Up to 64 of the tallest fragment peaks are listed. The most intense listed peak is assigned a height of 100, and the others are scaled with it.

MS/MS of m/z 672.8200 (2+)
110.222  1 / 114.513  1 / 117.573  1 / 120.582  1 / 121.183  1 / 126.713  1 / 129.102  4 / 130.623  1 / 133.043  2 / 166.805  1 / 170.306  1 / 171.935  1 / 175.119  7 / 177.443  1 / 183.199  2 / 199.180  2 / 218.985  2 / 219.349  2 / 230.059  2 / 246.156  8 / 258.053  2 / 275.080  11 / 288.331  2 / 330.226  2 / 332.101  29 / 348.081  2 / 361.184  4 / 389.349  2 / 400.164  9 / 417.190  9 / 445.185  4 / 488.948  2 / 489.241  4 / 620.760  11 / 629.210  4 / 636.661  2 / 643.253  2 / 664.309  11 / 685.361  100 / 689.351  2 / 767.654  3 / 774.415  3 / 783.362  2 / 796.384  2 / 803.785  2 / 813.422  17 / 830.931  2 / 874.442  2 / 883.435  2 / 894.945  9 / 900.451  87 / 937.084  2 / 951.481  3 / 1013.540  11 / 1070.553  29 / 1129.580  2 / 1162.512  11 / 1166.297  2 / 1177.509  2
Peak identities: 175.119 is y1; 246.156 is y2; 361.184 is y3; 489.241 is y4; 685.361 is y6; 813.422 is y7; 900.451 is y8; 1013.540 is y9; 1070.553 is y10; 275.080 is b2; 332.101 is b3; 445.185 is b4; 258.053 is b2-NH3; 643.253 is b6-NH3; 133.043 is a1; 417.190 is a4; 664.309 is precursor-NH3^2+
Shortlist: {"C[Carbamidomethyl]NGLSQPVQDAR": "very strong, 99%"}
Chemical formula: C53H89N19O20S; Mass error: +0.2 ppm; Share of listed intensity explained: 75%; Bond coverage: 9 of 11; Organism: Mus musculus; Observed mass: 1343.625 Da

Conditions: Sample origin: Mus musculus. Short-term expanded CD4+ T cells were lysed in n-dodecyl-β-maltoside buffer. Affinity purification was on Strep-Tactin beads with D-biotin elution, then tryptic digestion. Analysis was on an Orbitrap Fusion Lumos using DDA HCD for the spectral library and SWATH-MS for quantification. The proteins were cleaved with trypsin. What were the spectra measured on? Orbitrap Fusion Lumos. Multiply charged fragments may be listed at their singly charged m/z, since the data were charge-deconvoluted.